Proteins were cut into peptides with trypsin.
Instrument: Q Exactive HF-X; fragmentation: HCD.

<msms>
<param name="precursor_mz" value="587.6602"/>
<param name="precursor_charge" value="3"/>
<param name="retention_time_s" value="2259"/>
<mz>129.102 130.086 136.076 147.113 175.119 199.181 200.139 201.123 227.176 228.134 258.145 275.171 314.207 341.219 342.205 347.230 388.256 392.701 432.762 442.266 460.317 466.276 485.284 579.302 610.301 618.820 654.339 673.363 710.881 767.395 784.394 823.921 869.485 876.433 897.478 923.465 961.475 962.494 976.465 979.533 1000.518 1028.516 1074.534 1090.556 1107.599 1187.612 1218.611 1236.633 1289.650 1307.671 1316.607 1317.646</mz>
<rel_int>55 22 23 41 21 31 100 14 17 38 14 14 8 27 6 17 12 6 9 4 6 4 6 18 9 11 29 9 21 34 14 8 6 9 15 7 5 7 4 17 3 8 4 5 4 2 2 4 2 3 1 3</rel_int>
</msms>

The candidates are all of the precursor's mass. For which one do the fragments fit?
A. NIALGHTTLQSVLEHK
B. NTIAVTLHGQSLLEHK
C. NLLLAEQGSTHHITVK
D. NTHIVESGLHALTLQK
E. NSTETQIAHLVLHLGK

It's C: NLLLAEQGSTHHITVK. Counting the matched b and y ions gives 2 for A, 1 for B, 12 for C, 3 for D and 3 for E.

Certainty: confident
Fragment ions: 147.113 y1; 347.230 y3; 460.317 y4; 979.533 y9; 1107.599 y10; 1236.633 y11; 618.820 y11++; 1307.671 y12; 654.339 y12++; 710.881 y13++; 228.134 b2; 341.219 b3; 129.102 y1-H2O; 130.086 y1-NH3; 1090.556 y10-NH3; 1289.650 y12-H2O; 200.139 a2; 199.181 internal-LL-CO; 201.123 internal-TV; 227.176 internal-LL; 314.207 internal-ITV